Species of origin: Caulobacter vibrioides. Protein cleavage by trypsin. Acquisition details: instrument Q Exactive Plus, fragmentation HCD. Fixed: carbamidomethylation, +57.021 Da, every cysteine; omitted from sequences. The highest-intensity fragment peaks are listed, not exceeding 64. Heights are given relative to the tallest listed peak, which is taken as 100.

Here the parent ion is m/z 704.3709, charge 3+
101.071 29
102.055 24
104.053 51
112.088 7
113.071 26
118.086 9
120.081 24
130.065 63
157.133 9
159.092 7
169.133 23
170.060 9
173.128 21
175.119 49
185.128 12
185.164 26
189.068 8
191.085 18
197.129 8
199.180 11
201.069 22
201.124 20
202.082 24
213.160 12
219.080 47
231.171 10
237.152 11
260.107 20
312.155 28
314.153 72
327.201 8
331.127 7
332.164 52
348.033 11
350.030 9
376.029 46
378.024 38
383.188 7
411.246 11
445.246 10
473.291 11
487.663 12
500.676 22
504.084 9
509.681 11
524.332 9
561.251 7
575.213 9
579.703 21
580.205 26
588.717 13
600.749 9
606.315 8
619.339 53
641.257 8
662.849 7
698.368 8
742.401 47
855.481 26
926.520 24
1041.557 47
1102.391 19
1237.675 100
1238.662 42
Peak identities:
y(1)	175.119
y(3)	411.246
y(4)	524.332
y(6)	742.401
y(7)	855.481
y(8)	926.520
y(9)	1041.557
y(11)	1237.675
y(11)^2	619.339
b(2)	219.080
b(3)	332.164
b(4)	445.246
b(2)-18	201.069
b(3)-18	314.153
a(2)	191.085
precursor-18^3	698.368
int AL-28	157.133
int PV-28	169.133
int SI-28	173.128
int AL	185.128
int LV-28	185.164
int PV	197.129
int SI	201.124
int NS	202.082
int LV	213.160
int PVD	312.155
int LVN	327.201
int NSE	331.127
imm(E)	102.055
imm(M)	104.053
imm(R-17)	112.088
Plausible peptides:
* MSILVNSEPVDALSMLVHR (0.99)
PTMs: none | Explained intensity: 60% | From protein: Elongation factor 4 (lepA, B8H2Z7) | Taxon: Caulobacter vibrioides | Neutral mass: 2110.091 Da | Order taken from the database: M1-S2, V5-E8, P9-V10, S14-M15, V17-H18